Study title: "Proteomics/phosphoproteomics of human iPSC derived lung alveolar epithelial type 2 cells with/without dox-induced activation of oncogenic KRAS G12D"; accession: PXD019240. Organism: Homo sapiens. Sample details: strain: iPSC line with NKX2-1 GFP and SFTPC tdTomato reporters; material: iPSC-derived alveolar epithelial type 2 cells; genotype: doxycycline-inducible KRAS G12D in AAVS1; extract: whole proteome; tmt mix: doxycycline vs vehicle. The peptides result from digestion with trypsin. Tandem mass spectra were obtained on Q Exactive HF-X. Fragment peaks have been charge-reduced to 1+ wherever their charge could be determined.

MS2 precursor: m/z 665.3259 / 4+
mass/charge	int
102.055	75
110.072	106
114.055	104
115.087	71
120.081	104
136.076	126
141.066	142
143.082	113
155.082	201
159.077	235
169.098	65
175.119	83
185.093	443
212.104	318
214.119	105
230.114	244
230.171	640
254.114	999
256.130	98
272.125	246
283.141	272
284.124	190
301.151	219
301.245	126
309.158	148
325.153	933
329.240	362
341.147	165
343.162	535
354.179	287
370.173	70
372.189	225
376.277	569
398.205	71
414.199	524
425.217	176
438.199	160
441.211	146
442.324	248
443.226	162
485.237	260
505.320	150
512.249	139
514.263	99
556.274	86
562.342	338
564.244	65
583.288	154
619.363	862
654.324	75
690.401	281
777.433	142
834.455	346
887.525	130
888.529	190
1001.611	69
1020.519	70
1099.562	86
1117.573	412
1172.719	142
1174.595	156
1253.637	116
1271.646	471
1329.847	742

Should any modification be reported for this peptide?
Yes. Modification list: acetylation on the N-terminus and a TMT 6/10/11-plex tag on K30.

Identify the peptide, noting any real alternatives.
(+42.01)-AASAAAASAAAASAASGSPGPGEGSAGGEK(+229.16)
How sure: 99%

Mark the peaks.
- 102.055: E immonium
- 114.055: b1
- 115.087: internal AA-28
- 141.066: internal AS-18
- 143.082: internal AA
- 155.082: internal PG
- 159.077: internal AS
- 185.093: b2
- 212.104: internal GPG
- 214.119: internal AAA
- 230.114: internal ASA
- 230.171: cleaved tag
- 254.114: b3-18
- 272.125: b3
- 284.124: internal PGE
- 301.151: internal ASAA
- 309.158: internal PGPG
- 325.153: b4-18
- 341.147: internal GPGE
- 343.162: b4
- 376.277: y1
- 414.199: b5
- 438.199: internal PGPGE
- 485.237: b6
- 505.320: y2
- 556.274: b7
- 562.342: y3
- 619.363: y4
- 690.401: y5
- 777.433: y6
- 834.455: y7
- 1020.519: y9
- 1099.562: y10-18
- 1117.573: y10
- 1174.595: y11
- 1253.637: y12-18
- 1271.646: y12